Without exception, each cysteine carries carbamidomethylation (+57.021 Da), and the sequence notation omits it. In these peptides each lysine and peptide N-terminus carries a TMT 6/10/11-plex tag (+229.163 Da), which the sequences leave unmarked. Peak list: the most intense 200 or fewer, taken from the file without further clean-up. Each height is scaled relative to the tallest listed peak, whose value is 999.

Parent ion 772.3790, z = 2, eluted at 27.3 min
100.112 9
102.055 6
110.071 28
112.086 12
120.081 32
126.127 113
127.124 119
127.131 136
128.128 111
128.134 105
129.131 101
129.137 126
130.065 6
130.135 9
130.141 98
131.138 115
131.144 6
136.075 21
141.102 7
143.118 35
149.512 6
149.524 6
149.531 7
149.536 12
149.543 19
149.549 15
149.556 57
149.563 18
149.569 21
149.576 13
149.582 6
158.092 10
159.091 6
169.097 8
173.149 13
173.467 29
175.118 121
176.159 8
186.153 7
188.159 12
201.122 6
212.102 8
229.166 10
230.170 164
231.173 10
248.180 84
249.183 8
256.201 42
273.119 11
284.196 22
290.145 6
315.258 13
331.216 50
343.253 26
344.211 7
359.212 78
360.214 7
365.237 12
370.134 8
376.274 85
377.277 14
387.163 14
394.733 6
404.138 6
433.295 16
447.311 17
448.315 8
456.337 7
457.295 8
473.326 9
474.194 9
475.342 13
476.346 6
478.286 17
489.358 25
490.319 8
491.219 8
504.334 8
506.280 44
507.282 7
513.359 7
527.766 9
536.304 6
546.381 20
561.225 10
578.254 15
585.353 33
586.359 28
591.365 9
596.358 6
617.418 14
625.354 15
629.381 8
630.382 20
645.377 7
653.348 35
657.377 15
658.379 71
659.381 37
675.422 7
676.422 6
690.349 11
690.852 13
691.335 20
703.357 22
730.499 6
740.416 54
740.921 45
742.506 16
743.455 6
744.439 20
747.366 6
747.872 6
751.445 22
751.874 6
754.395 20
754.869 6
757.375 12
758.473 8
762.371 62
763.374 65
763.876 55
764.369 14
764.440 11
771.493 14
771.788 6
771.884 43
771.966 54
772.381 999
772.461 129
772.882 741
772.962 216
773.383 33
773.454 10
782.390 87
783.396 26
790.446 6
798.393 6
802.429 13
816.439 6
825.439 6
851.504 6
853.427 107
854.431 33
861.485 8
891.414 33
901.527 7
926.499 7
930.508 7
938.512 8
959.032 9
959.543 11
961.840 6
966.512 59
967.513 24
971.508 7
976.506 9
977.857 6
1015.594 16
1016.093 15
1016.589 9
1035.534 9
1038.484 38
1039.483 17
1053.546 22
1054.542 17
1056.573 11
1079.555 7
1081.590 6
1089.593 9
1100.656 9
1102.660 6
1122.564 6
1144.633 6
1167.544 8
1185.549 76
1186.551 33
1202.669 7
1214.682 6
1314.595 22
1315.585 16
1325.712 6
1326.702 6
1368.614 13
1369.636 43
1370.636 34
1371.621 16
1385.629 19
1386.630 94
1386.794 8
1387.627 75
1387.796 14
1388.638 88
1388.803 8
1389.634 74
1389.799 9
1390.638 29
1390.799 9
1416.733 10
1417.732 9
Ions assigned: 175.12 = y1 +R; 290.15 = y2 +D; 491.22 = y4 +SN; 578.25 = y5 +S; 691.34 = y6 +L; 762.37 = y7 +A; 891.41 = y8 +E; 1038.48 = y9 +F; 1185.55 = y10 +F; 359.21 = b1 +E; 506.28 = b2 +F; 653.35 = b3 +F; 782.39 = b4 +E; 853.43 = b5 +A; 966.51 = b6 +L; 1053.55 = b7 +S; 1369.64 = b10 +SND; 158.09 = y1-17; 273.12 = y2-17; 387.16 = y3-17; 474.19 = y4-17; 561.23 = y5-17; 1167.54 = y10-18; 1035.53 = b7-18; 1122.56 = b8-18; 331.22 = a1; 478.29 = a2; 625.35 = a3; 754.40 = a4; 938.51 = a6; 763.37 = precursor-18^2+; 772.38 = precursor^2+; 404.14 = internal SSND; 102.06 = E immonium; 112.09 = R-17 immonium; 120.08 = F immonium; 230.17 = tag ion; 126.13 = reporter; 127.12 = reporter; 127.13 = reporter; 128.13 = reporter; 128.13 = reporter; 129.13 = reporter; 129.14 = reporter; 130.14 = reporter; 130.14 = reporter; 131.14 = reporter; 131.14 = reporter; 231.17 = tag ion isotope; 360.21 = b1 isotope; 507.28 = b2 isotope; 763.88 = precursor-18^2+ isotope; 772.88 = precursor^2+ isotope; 773.38 = precursor^2+ 2nd isotope; 783.40 = b4 isotope; 854.43 = b5 isotope; 967.51 = b6 isotope; 1039.48 = y9 isotope; 1054.54 = b7 isotope; 1186.55 = y10 isotope; 1370.64 = b10 isotope
Possible sequences: {"EFFEALSSNDR": "secure"}
PTMs: only the fixed ones | Formula: C65[13C]4H103N16[15N]O23 | Calculated mass: 1542.7517 Da | Intensity explained: 62% | Bonds covered: 9 of 10 | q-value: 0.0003 | Source protein: Putative motor protein (CTHT_0010980, G0S0R6) | Protein positions: 62-72 | Protein's organism: Chaetomium thermophilum | Precursor neutral mass: 1542.743 Da
Apparently also in the isolation window: LIGLEGEDLK (2+), giving 376.27 = y1; 456.34 = b2; 489.36 = y2; 513.36 = b3; 790.45 = y5; 1056.57 = b8; 1089.59 = y8

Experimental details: The sample was sourced from Thermochaetoides thermophila. Peptides were produced with trypsin as the protease. For these measurements the instrument was Q Exactive Plus and fragmentation was done by HCD.